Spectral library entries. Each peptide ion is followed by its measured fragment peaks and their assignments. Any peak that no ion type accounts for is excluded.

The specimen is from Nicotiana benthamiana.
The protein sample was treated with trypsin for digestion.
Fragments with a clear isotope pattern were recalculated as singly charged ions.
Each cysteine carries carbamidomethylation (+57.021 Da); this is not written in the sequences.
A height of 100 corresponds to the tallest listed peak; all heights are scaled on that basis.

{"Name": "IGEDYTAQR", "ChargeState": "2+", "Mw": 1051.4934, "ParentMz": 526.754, "mz_values": [102.055,112.087,136.076,143.118,158.093,159.077,171.113,175.119,187.072,265.120,286.153,300.156,302.099,303.179,374.215,415.183,458.236,475.264,638.327,753.353,864.393,882.396,921.409,939.416], "intensity_values": [9,2,14,7,3,2,18,20,4,2,3,2,3,3,9,3,2,22,24,32,3,23,3,100], "annotation": ["immonium E","immonium R-17","immonium Y","a2","y1-17","int. GE-28","b2","y1","int. GE","int. YT","y2-17","b3","int. GED","y2","y3","b4","y4-17","y4","y5","y6","y7-18","y7","y8-18","y8"]}
Probability: 99%

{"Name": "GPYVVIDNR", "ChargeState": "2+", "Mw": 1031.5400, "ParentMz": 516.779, "mz_values": [127.086,136.076,155.081,175.119,185.165,213.159,233.128,261.124,272.137,289.162,290.148,318.145,389.218,404.189,417.213,616.341,715.410,878.472], "intensity_values": [40,35,58,16,5,5,5,6,4,48,10,48,26,10,11,100,63,43], "annotation": ["a2","immonium Y","b2","y1","int. VI-28","int. VI","int. PY-28","int. PY","y2-17","y2","a3","b3","a4","y3","b4","y5","y6","y7"]}
Probability: 99%

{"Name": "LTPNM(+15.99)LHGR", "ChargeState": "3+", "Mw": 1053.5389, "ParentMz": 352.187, "mz_values": [110.071,175.119,187.144,197.128,215.139,232.140,369.199,482.282,565.318,629.318,679.362,743.362,776.416,823.392,840.414], "intensity_values": [15,31,41,22,25,28,35,26,13,11,32,40,42,8,100], "annotation": ["immonium H","y1","a2","b2-18","b2","y2","y3","y4","y5-64","y5","y6-64","y6","y7-64","y7-17","y7"]}
Probability: 99%

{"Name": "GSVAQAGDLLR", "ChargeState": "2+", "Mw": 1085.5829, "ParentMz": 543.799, "mz_values": [101.071,117.066,143.118,145.061,159.112,171.113,175.119,187.107,199.180,200.103,216.134,226.118,227.175,244.129,287.172,288.203,297.155,299.171,315.166,401.287,425.213,516.315,573.335,644.372,754.420,755.404,772.430,826.440,843.467,942.534], "intensity_values": [5,2,7,4,3,8,16,3,6,15,2,58,3,31,5,5,4,5,18,19,3,5,65,100,18,20,91,10,93,6], "annotation": ["immonium Q","a2","int. VA-28","b2","int. SV-28","int. VA","y1","int. SV","int. LL-28","int. AQ","a3","b3-18","int. LL","b3","y5^2","y2","b4-18","int. VAQ","b4","y3","b5-18","y4","y5","y6","y7-18","y7-17","y7","y8-17","y8","y9"]}
Probability: 99%